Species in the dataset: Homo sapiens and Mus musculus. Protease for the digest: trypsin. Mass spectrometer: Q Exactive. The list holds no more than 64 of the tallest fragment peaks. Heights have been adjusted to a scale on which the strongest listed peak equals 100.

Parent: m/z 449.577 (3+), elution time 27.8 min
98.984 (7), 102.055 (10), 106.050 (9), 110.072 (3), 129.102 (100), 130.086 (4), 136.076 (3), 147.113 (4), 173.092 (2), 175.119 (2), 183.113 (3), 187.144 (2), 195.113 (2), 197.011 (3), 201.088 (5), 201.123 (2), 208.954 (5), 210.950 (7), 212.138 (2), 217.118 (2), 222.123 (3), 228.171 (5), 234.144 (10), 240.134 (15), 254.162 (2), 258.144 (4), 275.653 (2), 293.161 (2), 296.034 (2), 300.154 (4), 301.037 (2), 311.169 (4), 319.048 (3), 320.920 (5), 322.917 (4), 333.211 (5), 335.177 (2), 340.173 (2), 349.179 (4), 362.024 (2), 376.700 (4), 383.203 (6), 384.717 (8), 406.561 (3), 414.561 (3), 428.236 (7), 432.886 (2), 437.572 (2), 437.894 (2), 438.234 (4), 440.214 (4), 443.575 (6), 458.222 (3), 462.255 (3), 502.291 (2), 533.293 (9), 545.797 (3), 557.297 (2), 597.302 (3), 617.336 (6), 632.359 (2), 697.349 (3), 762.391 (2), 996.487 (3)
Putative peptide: EKAEKEVAEVKS (prob. 99%)
Formula: C57H99N15O22
Calculated monoisotopic mass: 1345.7089 Da
Intensity explained: 30%
Bonds covered: 9 of 11
From protein: Mitochondrial proton/calcium exchanger protein (LETM1, O95202)
Position in protein: 728-739
Protein's organism: Homo sapiens
Observed mass: 1345.709 Da
Order not fixed by the main ion series: A3-E4, K5-E6
Peak labels: [(106.050, "y1 +S"), (234.144, "y2 +K"), (333.211, "y3 +V"), (462.255, "y4 +E"), (533.293, "y5 +A"), (632.359, "y6 +V"), (406.561, "y11^3"), (258.144, "b2 +EK"), (458.222, "b4 +AE"), (557.297, "b10^2"), (217.118, "y2-NH3"), (240.134, "b2-H2O"), (311.169, "b3-H2O"), (440.214, "b4-H2O"), (697.349, "b6-H2O"), (349.179, "b6-H2O^2"), (996.487, "b9-H2O"), (102.055, "a1"), (443.575, "precursor-H2O^3"), (300.154, "int(EVA)")]